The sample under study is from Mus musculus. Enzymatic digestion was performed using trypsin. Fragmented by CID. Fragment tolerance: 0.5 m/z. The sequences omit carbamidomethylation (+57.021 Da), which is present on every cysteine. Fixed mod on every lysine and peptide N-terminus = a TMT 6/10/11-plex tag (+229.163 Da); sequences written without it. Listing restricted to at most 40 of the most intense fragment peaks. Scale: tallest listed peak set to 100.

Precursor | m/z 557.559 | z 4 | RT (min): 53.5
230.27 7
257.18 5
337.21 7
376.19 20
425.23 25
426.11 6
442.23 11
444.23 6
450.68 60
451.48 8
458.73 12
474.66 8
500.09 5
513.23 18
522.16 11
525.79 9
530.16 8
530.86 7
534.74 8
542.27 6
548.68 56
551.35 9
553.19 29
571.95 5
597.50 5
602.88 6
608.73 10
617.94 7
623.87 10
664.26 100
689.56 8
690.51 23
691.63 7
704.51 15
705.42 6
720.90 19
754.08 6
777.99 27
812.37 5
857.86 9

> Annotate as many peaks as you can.
257.18 = y2++; 337.21 = y3++; 376.19 = y1+; 425.23 = b3++; 450.68 = y5++; 513.23 = y2+; 525.79 = b5++; 553.19 = p-H2O++++; 664.26 = b7++; 720.90 = b8++; 777.99 = b9++; 857.86 = b10++

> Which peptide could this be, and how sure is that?
  KFDLSYDLNCHK: 0.99

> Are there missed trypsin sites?
missed=1; after K1.